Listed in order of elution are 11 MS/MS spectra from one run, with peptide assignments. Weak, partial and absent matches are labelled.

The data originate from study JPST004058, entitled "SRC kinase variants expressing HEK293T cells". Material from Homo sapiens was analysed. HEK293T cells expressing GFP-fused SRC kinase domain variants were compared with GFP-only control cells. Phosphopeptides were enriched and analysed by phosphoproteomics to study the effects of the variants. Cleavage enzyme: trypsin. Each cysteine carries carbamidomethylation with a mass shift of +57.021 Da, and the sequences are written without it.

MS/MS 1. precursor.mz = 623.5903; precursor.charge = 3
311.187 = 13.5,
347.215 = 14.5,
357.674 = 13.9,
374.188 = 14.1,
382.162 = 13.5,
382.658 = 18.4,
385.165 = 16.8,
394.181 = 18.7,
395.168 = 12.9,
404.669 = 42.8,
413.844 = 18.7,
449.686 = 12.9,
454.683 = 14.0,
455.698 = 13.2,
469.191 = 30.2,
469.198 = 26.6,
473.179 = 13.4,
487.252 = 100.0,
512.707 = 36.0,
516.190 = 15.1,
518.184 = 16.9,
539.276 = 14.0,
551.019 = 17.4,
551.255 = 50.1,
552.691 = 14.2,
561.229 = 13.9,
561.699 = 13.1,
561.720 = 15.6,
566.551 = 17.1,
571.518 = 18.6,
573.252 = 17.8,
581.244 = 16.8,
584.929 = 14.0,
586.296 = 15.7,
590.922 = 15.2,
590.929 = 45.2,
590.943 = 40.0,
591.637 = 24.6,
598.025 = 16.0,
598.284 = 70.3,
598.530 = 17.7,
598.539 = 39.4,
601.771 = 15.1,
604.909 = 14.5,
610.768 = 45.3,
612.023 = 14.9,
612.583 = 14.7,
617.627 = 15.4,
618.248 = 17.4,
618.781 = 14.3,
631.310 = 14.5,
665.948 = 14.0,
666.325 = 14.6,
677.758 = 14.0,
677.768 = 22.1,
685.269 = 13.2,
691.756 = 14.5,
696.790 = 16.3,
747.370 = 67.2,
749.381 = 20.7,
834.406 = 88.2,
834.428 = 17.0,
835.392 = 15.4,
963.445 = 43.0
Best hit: HKSES[Phospho]PCESPYPNEK 75% / HKS[Phospho]ESPCESPYPNEK 15%
Positional isomers that this scan does not fully resolve.
Protein: THO complex subunit 2 (THOC2, Q8NI27)
Peak annotations (top candidate): {"y6 2+": 374.188, "b8-H3PO4 2+": 469.198, "y4": 487.252, "b9-H3PO4 2+": 512.707, "b8 2+": 518.184, "b5-H3PO4": 551.255, "b9-H2O 2+": 552.691, "b9 2+": 561.699, "precursor-H3PO4 3+": 590.929, "y10 2+": 610.768, "b11 2+": 691.756, "y6": 747.370, "y7": 834.406, "y8": 963.445}

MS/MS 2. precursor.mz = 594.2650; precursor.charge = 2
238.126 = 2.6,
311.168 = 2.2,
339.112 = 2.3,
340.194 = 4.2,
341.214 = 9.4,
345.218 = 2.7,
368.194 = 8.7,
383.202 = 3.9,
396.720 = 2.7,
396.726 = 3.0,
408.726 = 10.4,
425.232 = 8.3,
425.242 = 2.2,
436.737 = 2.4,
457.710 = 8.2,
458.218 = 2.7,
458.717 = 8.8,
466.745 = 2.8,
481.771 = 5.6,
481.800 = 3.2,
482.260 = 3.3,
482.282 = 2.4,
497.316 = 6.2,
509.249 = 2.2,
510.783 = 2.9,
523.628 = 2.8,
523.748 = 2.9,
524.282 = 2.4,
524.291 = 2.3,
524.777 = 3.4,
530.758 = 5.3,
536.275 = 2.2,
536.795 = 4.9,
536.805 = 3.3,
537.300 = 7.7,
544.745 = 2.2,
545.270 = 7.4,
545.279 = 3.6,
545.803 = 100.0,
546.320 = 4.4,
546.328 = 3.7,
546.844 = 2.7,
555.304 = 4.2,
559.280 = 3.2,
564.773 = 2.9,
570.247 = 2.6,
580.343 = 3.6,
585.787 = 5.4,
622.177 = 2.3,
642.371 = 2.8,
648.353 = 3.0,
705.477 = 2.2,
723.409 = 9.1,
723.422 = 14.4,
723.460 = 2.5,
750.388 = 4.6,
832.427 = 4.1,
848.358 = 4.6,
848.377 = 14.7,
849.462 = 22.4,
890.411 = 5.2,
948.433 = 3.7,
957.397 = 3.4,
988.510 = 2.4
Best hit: ASDPAS[Phospho]PHIGR 90%
Matched intensity: 8% | Protein: Supervillin (SVIL, O95425)
Peak annotations: {"y3": 345.218, "y8-H3PO4 2+": 408.726, "y8 2+": 457.710, "b10-H3PO4 2+": 458.218, "y4": 482.282, "precursor-H3PO4 2+": 545.279, "y6-H3PO4": 648.353}

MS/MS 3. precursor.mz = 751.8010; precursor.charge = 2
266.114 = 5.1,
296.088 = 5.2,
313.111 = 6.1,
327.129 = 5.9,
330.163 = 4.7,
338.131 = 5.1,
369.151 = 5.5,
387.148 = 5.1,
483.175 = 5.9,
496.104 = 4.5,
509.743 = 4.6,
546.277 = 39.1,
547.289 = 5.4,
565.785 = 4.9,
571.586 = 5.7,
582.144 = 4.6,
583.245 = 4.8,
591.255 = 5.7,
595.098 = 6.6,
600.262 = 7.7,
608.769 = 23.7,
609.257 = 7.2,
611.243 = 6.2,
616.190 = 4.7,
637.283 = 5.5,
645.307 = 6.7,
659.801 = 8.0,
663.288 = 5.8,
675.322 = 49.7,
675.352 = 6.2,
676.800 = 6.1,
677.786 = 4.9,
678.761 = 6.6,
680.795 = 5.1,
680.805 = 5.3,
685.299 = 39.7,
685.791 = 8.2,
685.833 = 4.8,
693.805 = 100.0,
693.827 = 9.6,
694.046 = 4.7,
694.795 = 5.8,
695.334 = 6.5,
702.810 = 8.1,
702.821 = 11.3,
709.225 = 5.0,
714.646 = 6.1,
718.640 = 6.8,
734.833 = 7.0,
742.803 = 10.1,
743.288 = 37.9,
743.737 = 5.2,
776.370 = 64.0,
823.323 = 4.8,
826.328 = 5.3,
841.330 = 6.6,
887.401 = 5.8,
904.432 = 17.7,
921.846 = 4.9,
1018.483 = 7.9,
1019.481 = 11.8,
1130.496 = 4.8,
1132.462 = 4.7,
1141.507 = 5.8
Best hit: STS[Phospho]ENQTEWNAR 90% / S[Phospho]TSENQTEWNAR 5%
Positional isomers that this scan does not fully resolve.
Matched intensity: 40% | Protein: Centrosomal P4.1-associated protein (CPAP, Q9HC77)
Peak annotations (top candidate): {"b4-H3PO4": 387.148, "y8 2+": 509.743, "y4": 546.277, "b5-NH3": 582.144, "y10-H3PO4 2+": 608.769, "y5": 675.322, "precursor-H3PO4 2+": 702.810, "b6-H2O": 709.225, "precursor-H2O 2+": 742.803, "precursor-NH3 2+": 743.288, "y6": 776.370, "y7-NH3": 887.401, "y7": 904.432, "y8": 1018.483, "y9-NH3": 1130.496}

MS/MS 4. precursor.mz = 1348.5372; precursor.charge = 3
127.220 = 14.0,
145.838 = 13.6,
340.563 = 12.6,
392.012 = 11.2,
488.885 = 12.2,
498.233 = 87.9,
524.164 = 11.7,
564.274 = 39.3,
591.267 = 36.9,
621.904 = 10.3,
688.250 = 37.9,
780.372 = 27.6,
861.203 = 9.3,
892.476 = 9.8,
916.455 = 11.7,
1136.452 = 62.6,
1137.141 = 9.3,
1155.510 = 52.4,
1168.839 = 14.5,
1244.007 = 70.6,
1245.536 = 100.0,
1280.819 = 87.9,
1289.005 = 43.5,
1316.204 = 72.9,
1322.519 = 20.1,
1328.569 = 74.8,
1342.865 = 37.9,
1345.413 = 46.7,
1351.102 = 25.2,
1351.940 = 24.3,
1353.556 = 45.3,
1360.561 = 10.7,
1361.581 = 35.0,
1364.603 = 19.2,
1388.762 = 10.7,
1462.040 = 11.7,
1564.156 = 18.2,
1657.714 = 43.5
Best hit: LHSAEQDADDEAADDTDDTSSVTSSASSTTSS[Phospho]QSGSGTSR 20% / LHSAEQDADDEAADDTDDTSSVTSSASSTTS[Phospho]SQSGSGTSR 15% / LHSAEQDADDEAADDTDDTSSVTSSASSTTSSQS[Phospho]GSGTSR 10% / LHSAEQDADDEAADDTDDTSSVTSSASSTT[Phospho]SSQSGSGTSR 5% / something unlisted 50%
Positional isomers that this scan does not fully resolve.
Peak annotations (top candidate): {"y6": 564.274, "b22-NH3 2+": 1136.452, "y13": 1322.519, "precursor-NH3 3+": 1342.865, "b13": 1353.556, "y18-H3PO4": 1657.714}

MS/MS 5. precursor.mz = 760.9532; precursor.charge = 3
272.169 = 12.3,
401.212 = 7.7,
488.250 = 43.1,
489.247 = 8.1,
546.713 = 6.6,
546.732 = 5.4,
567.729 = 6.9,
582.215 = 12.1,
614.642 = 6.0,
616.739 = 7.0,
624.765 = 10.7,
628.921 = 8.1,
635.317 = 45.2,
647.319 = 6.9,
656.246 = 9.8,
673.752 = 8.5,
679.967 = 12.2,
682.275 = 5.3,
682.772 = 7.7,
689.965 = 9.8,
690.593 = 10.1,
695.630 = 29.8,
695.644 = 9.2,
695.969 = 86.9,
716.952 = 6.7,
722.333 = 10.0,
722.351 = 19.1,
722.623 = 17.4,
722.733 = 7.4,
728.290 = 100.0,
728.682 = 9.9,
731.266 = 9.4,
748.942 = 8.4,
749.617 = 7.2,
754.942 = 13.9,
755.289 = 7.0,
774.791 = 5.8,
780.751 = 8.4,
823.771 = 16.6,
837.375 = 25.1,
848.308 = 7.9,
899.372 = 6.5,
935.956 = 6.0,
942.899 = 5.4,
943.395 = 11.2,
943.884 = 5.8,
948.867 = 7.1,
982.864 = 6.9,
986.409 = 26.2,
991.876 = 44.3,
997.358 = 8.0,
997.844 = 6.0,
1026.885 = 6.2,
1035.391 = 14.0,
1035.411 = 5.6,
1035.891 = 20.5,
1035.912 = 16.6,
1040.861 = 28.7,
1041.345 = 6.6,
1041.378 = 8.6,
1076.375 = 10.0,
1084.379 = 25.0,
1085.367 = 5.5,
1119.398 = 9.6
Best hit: LSSSDRYS[Phospho]DAS[Phospho]DDSFSEPR 50% / LSSS[Phospho]DRYSDAS[Phospho]DDSFSEPR 25% / LSSSDRY[Phospho]SDAS[Phospho]DDSFSEPR 10% / LSS[Phospho]SDRYSDAS[Phospho]DDSFSEPR 5%
Positional isomers that this scan does not fully resolve.
Protein: CTP synthase 2 (CTPS2, Q9NRF8)
Peak annotations (top candidate): {"y2": 272.169, "y3": 401.212, "y4": 488.250, "y10-H3PO4 2+": 546.732, "y5": 635.317, "b12-H3PO4 2+": 673.752, "y6": 722.351, "b12 2+": 722.733, "precursor-H3PO4 3+": 728.290, "b13-H3PO4 2+": 731.266, "precursor-H2O 3+": 754.942, "b14-H3PO4 2+": 774.791, "b14 2+": 823.771, "y7": 837.375, "b15-H3PO4 2+": 848.308, "y17-H3PO4 2+": 991.876, "y16 2+": 997.358, "y18-H3PO4 2+": 1035.391, "y18-H3PO4 2+ M+1": 1035.891, "y17 2+": 1040.861, "y18 2+": 1084.379, "y9": 1119.398}

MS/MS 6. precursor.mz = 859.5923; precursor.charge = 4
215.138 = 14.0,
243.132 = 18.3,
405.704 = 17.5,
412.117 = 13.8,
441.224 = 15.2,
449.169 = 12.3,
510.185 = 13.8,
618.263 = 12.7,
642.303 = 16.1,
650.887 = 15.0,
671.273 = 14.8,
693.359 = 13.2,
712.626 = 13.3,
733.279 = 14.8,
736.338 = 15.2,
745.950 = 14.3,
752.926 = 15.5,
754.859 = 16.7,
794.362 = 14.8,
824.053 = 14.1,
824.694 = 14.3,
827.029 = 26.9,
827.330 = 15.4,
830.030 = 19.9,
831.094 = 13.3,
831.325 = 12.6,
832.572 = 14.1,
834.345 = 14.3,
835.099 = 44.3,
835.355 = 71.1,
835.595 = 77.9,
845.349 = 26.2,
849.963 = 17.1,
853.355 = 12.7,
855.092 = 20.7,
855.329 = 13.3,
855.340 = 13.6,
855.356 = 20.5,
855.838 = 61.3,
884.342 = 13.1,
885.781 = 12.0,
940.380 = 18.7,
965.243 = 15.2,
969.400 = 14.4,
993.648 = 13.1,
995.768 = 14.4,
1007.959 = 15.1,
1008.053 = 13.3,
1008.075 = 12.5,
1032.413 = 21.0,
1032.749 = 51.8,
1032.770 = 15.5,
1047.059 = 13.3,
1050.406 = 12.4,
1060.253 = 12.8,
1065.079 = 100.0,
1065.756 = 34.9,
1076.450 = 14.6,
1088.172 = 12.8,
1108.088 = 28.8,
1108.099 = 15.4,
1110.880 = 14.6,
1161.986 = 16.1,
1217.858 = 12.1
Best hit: none found

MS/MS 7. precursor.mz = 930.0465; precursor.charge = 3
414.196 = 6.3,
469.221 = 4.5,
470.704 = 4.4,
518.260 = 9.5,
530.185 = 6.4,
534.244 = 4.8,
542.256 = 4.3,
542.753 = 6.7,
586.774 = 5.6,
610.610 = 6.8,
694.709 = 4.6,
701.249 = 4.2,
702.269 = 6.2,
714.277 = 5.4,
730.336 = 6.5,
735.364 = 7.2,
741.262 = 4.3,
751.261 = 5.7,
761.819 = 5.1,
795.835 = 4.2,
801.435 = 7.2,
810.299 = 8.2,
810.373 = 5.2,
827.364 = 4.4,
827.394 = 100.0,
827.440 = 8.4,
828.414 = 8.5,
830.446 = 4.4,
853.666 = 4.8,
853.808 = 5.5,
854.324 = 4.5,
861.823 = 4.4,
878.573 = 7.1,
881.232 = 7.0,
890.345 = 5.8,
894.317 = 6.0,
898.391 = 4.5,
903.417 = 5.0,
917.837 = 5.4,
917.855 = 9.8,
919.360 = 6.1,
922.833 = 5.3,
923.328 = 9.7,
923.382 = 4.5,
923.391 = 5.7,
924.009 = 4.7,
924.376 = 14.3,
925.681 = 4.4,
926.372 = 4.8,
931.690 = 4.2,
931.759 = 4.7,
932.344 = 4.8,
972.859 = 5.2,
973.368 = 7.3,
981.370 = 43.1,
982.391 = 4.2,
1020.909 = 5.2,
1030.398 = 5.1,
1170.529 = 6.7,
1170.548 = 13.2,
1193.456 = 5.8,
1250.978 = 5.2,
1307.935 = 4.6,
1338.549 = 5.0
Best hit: EKSS[Phospho]DDDEMDSSLVSQQPPDNQEK 35% / EKS[Phospho]SDDDEMDSSLVSQQPPDNQEK 30% / EKSSDDDEMDSS[Phospho]LVSQQPPDNQEK 10% / EKSSDDDEMDS[Phospho]SLVSQQPPDNQEK 10% / something unlisted 15%
Positional isomers that this scan does not fully resolve.
Protein: Zinc finger protein 200 (ZNF200, P98182)
Peak annotations (top candidate): {"y7 2+": 414.196, "y8-H2O 2+": 469.221, "y4": 518.260, "y9 2+": 542.256, "b12-H2O 2+": 694.709, "y6": 730.336, "y13 2+": 735.364, "b13-H2O 2+": 751.261, "y7-NH3": 810.373, "y7": 827.394, "precursor-NH3 3+": 924.376, "b17-NH3 2+": 972.859, "b17-NH3 2+ M+1": 973.368, "b17 2+": 981.370, "b18-H2O 2+": 1020.909, "y10": 1170.529}

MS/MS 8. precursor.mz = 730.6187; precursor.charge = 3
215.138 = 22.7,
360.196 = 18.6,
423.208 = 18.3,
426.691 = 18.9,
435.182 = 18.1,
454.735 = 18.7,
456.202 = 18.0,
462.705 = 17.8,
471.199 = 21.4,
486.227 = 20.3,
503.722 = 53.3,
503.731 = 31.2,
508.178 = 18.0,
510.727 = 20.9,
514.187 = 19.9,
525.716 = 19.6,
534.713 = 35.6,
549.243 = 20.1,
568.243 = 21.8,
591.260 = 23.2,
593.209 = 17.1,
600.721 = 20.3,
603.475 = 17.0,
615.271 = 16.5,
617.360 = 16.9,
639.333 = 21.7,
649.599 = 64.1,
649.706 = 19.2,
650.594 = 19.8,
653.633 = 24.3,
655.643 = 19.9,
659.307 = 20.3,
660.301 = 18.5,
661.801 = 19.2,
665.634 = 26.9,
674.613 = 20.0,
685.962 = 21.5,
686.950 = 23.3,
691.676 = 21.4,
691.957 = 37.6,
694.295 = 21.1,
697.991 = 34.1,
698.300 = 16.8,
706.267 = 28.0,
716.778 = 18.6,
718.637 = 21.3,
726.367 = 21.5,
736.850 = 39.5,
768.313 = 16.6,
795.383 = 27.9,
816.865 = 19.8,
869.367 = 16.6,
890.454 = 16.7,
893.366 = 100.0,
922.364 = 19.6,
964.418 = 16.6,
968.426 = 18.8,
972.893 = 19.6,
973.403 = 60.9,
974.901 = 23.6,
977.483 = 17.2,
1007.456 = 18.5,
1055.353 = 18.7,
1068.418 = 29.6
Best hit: KDNQESS[Phospho]DAELS[Phospho]SSEYIK 50% / KDNQES[Phospho]SDAELS[Phospho]SSEYIK 40% / something unlisted 10%
Positional isomers that this scan does not fully resolve.
Protein: Chromosome alignment-maintaining phosphoprotein 1 (CHAMP1, Q96JM3)
Peak annotations (top candidate): {"y8-H3PO4 2+": 454.735, "b4": 486.227, "y8 2+": 503.731, "y9 2+": 568.243, "b5": 615.271, "y5": 639.333, "y6": 726.367, "y7-H3PO4": 795.383, "y7": 893.366, "b17-H3PO4 2+": 973.403, "b9": 1055.353}

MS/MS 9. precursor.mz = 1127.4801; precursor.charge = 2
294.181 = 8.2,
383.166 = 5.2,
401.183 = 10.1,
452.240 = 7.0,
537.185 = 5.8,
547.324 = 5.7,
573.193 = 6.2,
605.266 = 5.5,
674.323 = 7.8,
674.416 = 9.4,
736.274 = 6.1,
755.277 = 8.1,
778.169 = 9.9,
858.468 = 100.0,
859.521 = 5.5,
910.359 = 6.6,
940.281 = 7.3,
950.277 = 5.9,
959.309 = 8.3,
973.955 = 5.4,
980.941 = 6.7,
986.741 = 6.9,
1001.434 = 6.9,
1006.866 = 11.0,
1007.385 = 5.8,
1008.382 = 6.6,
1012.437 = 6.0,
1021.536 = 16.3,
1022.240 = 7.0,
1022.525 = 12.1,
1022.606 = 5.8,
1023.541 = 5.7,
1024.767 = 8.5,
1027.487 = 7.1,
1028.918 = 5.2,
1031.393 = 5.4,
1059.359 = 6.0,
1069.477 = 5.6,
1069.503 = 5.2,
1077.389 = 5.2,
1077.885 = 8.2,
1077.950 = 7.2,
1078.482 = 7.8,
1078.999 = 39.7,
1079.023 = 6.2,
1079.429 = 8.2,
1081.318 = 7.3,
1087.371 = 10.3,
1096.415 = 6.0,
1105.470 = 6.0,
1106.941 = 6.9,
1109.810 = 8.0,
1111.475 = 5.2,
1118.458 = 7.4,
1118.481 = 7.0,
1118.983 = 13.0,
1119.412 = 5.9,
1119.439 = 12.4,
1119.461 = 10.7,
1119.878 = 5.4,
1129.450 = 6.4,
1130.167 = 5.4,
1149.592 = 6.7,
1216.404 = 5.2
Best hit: GSSSVDEES[Phospho]FQYPSQQATVK 40% / GSSS[Phospho]VDEESFQYPSQQATVK 10% / GSS[Phospho]SVDEESFQYPSQQATVK 5% / something unlisted 45%
Positional isomers that this scan does not fully resolve.
Peak annotations (top candidate): {"y8": 858.468, "y15-NH3 2+": 910.359, "b9-H2O": 940.281, "b10-H3PO4": 1007.385, "b10-H3PO4 M+1": 1008.382, "y9": 1021.536, "precursor-H3PO4 2+": 1078.482, "b10-H2O": 1087.371, "precursor-H2O 2+": 1118.481, "precursor-NH3 2+": 1118.983, "y10": 1149.592, "b11-NH3": 1216.404}

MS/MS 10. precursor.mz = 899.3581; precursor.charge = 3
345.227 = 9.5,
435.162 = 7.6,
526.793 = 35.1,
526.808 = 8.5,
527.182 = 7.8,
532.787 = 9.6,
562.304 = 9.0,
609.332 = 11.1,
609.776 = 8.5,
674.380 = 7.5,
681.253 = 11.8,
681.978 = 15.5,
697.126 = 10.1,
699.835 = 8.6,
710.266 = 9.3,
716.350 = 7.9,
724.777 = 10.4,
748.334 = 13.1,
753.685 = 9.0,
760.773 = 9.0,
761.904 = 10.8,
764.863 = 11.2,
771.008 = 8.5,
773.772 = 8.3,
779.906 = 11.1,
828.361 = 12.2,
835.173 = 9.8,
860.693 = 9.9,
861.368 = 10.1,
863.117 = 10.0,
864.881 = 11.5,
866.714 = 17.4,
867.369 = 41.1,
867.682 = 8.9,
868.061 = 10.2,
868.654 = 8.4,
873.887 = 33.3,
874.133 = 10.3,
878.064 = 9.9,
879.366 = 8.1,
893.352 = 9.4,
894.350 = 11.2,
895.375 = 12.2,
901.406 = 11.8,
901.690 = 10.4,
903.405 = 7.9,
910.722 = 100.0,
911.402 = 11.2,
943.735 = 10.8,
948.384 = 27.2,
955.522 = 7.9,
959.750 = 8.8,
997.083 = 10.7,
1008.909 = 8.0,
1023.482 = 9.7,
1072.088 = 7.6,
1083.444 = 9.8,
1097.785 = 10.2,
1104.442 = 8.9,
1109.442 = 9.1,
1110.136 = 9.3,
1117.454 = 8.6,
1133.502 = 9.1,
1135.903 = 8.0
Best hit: NRS[Phospho]PSDSDMEDYS[Phospho]PPPSLSEVAR 15% / NRS[Phospho]PSDS[Phospho]DMEDYSPPPSLSEVAR 15% / NRS[Phospho]PS[Phospho]DSDMEDYSPPPSLSEVAR 15% / NRSPSDS[Phospho]DMEDYS[Phospho]PPPSLSEVAR 10% / something unlisted 45%
Positional isomers that this scan does not fully resolve.
Peak annotations (top candidate): {"y3": 345.227, "y10 2+": 526.793, "y6": 674.380, "y14-H3PO4 2+": 764.863, "b13-H3PO4 2+": 773.772, "precursor-H3PO4 3+": 866.714, "y15 2+": 879.366, "precursor-H2O 3+": 893.352, "y9": 955.522}

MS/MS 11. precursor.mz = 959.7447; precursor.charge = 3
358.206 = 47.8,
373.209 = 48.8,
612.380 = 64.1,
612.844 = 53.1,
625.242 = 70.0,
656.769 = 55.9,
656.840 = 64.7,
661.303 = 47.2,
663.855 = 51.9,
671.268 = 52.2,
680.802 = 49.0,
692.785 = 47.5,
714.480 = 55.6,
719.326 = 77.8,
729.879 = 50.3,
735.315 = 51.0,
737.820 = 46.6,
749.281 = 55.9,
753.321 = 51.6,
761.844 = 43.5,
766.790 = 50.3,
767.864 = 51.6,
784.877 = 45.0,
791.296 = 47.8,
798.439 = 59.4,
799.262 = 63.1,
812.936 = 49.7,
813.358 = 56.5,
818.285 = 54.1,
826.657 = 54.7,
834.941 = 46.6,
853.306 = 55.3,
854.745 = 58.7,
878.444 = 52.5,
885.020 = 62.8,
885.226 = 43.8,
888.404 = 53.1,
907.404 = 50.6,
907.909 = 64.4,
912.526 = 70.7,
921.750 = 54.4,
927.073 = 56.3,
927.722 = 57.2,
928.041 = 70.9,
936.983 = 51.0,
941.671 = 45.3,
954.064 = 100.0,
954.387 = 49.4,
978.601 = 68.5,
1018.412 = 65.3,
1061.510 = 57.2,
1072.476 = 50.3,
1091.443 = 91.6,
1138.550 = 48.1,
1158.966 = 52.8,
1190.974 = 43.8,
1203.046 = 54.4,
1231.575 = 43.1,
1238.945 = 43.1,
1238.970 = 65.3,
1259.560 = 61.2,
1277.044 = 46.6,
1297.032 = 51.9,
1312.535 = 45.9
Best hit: RSLAALDALNT[Phospho]DDENDEEEYEAWK 45% / RSLAALDALNTDDENDEEEY[Phospho]EAWK 15% / something unlisted 40%
Positional isomers that this scan does not fully resolve.
Peak annotations (top candidate): {"b6": 612.380, "y10 2+": 656.769, "b12 2+": 661.303, "b8": 798.439, "precursor-H3PO4 3+": 927.073, "precursor-NH3 3+": 954.064, "b18-NH3 2+": 1018.412, "b19 2+": 1091.443, "y10": 1312.535}